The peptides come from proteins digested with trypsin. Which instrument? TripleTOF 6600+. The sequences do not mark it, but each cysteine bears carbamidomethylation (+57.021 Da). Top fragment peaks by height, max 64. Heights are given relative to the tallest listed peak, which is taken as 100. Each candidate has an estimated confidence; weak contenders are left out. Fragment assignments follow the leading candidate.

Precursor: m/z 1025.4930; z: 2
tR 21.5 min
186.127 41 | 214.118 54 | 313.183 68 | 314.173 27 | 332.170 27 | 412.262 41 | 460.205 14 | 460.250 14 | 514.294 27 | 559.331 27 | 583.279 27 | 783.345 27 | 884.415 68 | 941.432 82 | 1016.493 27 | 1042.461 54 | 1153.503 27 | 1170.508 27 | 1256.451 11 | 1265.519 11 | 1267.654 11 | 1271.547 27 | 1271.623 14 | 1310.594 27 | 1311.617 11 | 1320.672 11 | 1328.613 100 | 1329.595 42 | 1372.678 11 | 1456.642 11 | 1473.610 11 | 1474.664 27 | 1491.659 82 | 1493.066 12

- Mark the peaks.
  583.279 y5
783.345 y7 +AE
884.415 y8 +T
941.432 y9 +G
1042.461 y10 +T
1170.508 y11 +Q
1328.613 y13 +GT
1491.659 y14 +Y
214.118 b2 +NV
313.183 b3 +V
412.262 b4 +V
559.331 b5 +F
1267.654 b12
1153.503 y11-NH3
1310.594 y13-H2O
1474.664 y14-NH3
1320.672 b13-H2O
186.127 a2
1016.493 prec-H2O++

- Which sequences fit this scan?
  NVVVFYGTQTGTAEDYASK, 99%

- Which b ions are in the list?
  b2, b3, b4, b5 and b12.

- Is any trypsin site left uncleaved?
  Missed sites: 0.

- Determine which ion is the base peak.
  Assignment for m/z 1328.613: y13, i.e. the last 13 residues (GTQTGTAEDYASK), charge 1+.